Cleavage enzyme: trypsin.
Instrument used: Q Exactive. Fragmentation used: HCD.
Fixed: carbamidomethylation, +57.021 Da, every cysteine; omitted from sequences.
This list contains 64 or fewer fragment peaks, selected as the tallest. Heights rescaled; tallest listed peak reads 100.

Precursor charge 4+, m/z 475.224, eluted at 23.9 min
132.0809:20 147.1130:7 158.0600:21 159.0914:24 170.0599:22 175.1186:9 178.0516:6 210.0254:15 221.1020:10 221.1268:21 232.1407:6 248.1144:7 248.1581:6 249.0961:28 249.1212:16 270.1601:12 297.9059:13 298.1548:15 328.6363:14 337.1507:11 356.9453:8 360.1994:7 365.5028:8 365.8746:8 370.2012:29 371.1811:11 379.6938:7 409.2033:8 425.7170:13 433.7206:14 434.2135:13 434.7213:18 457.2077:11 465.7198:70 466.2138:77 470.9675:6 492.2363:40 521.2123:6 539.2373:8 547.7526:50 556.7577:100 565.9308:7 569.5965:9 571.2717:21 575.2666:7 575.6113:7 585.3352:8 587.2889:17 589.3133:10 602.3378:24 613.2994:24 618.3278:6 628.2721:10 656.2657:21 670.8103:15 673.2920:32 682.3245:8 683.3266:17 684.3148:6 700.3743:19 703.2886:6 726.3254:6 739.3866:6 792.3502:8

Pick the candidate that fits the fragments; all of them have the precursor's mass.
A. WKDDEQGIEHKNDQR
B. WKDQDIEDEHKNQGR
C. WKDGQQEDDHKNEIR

B
Matched fragment ions of the b and y series: 4 for A, 16 for B and 5 for C.

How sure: 99%
Annotation:
- 159.09: immonium W
- 175.12: y1
- 232.14: y2
- 298.15: b2-NH3
- 328.64: b5-NH3²⁺
- 337.15: b5²⁺
- 360.20: y3
- 370.20: y6²⁺
- 409.20: y10³⁺
- 425.72: y7-H2O²⁺
- 434.72: y7²⁺
- 470.97: p-NH3⁴⁺
- 492.24: y8²⁺
- 547.75: y9-H2O²⁺
- 556.76: y9²⁺
- 571.27: y14³⁺
- 575.27: b14³⁺
- 602.34: y5
- 613.30: y10²⁺
- 656.27: b5-NH3
- 670.81: y11²⁺
- 673.29: b5
- 726.33: y12-NH3²⁺
- 792.35: y13²⁺